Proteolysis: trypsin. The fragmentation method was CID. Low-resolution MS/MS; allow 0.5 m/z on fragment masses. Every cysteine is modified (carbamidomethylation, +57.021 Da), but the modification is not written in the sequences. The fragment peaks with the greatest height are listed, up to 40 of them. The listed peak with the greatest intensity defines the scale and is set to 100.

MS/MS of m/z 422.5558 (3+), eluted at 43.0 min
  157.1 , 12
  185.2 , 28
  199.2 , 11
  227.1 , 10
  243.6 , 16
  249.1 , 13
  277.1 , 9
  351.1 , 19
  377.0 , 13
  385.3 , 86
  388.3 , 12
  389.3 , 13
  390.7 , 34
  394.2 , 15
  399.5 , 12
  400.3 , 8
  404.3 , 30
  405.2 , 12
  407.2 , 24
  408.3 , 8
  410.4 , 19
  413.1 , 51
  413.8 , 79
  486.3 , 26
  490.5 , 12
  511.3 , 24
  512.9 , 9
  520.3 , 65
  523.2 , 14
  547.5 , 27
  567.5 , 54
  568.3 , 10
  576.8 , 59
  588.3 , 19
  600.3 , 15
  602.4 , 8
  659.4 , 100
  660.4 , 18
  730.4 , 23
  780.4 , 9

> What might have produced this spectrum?
ILDHADDPTLR (confidence 98%)

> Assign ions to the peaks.
y1-H2O (157.1), a2 (199.2), b2 (227.1), y4(2+) (243.6), y10(3+) or y7-H2O(2+) (385.3), y3 (389.3), b7(2+) (390.7), y7(2+) (394.2), y4 (486.3), y9(2+) (520.3), y10(2+) (576.8), b7 (780.4)

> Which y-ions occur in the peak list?
y3, y4, y7, y9 and y10.

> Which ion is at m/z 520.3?
m/z 520.3 is assigned as y9(2+), that is, the last 9 residues (DHADDPTLR), charge 2+.

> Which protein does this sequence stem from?
Type I restriction enzyme SauMu50ORF195P endonuclease subunit (hsdR, Q99X26), residues 816 to 826.

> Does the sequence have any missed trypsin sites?
None.